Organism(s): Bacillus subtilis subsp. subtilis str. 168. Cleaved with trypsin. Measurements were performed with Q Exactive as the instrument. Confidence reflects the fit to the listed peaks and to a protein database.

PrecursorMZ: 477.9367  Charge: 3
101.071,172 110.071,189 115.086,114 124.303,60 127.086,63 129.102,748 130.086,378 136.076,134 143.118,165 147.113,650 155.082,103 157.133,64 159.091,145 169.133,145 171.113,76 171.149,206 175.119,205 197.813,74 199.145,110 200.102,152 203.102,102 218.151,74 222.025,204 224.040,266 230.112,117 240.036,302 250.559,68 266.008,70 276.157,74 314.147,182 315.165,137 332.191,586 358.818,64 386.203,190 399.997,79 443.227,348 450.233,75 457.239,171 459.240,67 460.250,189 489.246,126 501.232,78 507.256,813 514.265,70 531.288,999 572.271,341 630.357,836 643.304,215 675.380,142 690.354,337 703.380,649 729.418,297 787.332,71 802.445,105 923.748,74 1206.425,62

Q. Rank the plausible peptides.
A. KSAYGPVVVAQNAK (high)

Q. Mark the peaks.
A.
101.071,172 [immonium Q] 110.071,189 [none] 115.086,114 [none] 124.303,60 [none] 127.086,63 [int GP-CO] 129.102,748 [y1-H2O] 130.086,378 [y1-NH3] 136.076,134 [immonium Y] 143.118,165 [int VA-CO] 147.113,650 [y1] 155.082,103 [int GP] 157.133,64 [none] 159.091,145 [none] 169.133,145 [none] 171.113,76 [int VA] 171.149,206 [int VV-CO] 175.119,205 [none] 197.813,74 [none] 199.145,110 [int VV] 200.102,152 [int AQ] 203.102,102 [none] 218.151,74 [y2] 222.025,204 [none] 224.040,266 [none] 230.112,117 [none] 240.036,302 [none] 250.559,68 [none] 266.008,70 [none] 276.157,74 [none] 314.147,182 [int AQN] 315.165,137 [y3-NH3] 332.191,586 [y3] 358.818,64 [none] 386.203,190 [none] 399.997,79 [none] 443.227,348 [y4-NH3] 450.233,75 [b4] 457.239,171 [none] 459.240,67 [none] 460.250,189 [y4] 489.246,126 [b5-H2O] 501.232,78 [none] 507.256,813 [b5] 514.265,70 [y5-NH3] 531.288,999 [y5] 572.271,341 [none] 630.357,836 [y6] 643.304,215 [none] 675.380,142 [a7] 690.354,337 [none] 703.380,649 [b7] 729.418,297 [y7] 787.332,71 [none] 802.445,105 [b8] 923.748,74 [none] 1206.425,62 [none]

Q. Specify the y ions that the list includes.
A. y1, y2, y3, y4, y5, y6 and y7.

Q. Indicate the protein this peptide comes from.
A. Pyruvate kinase (pyk, P80885), residues 485 to 498.

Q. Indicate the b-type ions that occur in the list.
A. b4, b5, b7 and b8.

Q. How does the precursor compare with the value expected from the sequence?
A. Calc. m/z 477.9367, error +0.1 ppm.